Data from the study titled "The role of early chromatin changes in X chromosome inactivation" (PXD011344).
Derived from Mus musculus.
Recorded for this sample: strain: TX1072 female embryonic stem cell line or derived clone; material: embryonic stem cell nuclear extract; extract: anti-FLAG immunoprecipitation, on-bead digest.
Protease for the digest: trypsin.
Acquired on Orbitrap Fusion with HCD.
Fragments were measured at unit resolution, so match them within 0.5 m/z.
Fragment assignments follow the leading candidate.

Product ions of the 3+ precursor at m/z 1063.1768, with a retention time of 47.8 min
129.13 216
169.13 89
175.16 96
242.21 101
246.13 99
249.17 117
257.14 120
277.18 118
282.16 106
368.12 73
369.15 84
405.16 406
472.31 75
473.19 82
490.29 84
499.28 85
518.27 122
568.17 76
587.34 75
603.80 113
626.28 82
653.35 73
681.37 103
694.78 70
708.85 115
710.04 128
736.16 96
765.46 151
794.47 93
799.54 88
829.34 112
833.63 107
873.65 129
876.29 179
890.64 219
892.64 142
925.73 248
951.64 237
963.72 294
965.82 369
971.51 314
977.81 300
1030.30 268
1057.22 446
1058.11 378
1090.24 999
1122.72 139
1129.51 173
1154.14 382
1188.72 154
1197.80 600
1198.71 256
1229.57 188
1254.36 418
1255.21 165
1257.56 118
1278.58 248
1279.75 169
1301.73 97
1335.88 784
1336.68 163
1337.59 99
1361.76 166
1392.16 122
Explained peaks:
1090.24	y19++
1335.88	y23++
1197.80	y21++
1057.22	p-H2O+++
1254.36	y22++
405.16	b3
1154.14	y20++
965.82	b15++
971.51	y25+++
1030.30	b17++
1129.51	y10
1188.72	y21-H2O++
518.27	b4
1392.16	y24++
1257.56	y12
277.18	b2
249.17	a2
829.34	y15++
681.37	b5
246.13	y2
1301.73	b22++
175.16	y1
794.47	b6
490.29	a4
473.19	y8++
568.17	y5-H2O
472.31	y4-NH3
653.35	a5
694.78	y18+++
Top candidate: FEQIYLSKPTHWERDGAPSPMMPNEAR - 0.99
Mods: none; Formula: C141H211N39O42S2; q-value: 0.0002; Taxon: Mus musculus; Observed mass: 3186.509 Da; Residues the ladder does not order: F1-E2, T10-W12, E13-D15, G16-A17, P18-S19, P20-M22, P23-E25